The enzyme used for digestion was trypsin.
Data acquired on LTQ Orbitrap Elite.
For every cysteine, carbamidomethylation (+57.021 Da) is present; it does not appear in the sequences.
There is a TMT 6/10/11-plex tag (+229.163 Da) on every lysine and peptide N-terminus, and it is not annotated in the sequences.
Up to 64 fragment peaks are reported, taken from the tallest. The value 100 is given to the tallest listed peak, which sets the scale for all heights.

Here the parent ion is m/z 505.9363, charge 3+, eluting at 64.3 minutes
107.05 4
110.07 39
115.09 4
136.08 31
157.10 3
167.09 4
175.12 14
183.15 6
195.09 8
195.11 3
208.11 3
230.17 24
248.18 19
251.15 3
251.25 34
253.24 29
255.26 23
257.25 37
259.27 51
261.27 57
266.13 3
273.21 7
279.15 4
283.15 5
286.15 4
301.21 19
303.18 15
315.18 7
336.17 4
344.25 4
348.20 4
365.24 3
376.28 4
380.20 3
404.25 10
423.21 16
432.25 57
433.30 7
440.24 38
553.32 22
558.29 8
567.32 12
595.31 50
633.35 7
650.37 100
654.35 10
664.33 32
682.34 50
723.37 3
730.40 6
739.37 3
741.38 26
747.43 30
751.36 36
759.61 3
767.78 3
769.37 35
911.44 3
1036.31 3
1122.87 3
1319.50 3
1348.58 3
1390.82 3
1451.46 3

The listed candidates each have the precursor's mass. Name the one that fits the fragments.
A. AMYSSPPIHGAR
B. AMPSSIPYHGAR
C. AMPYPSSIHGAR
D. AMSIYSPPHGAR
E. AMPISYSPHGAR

A, sequence AMYSSPPIHGAR. Compare the matched b and y ions: 11 for A, 5 for B, 6 for C, 5 for D and 5 for E.

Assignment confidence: 0.99
Peaks accounted for: 650.37 [y6]; 432.25 [b2]; 595.31 [b3]; 682.34 [b4]; 110.07 [imm(H)]; 440.24 [y4]; 751.36 [b5-H2O]; 769.37 [b5]; 664.33 [b4-H2O]; 136.08 [imm(Y)]; 747.43 [y7]; 741.38 [a5]; 230.17 [tag ion]; 553.32 [y5]; 301.21 [b1]; 423.21 [y4-NH3]; 303.18 [y3]; 175.12 [y1]; 567.32 [a3]; 404.25 [a2]; 654.35 [a4]; 195.09 [HG internal]; 273.21 [a1]; 633.35 [y6-NH3]; 730.40 [y7-NH3]; 167.09 [HG-CO internal]; 286.15 [y3-NH3]; 348.20 [PIH internal]; 195.11 [PP internal]; 251.15 [IH internal]; 266.13 [HGA internal]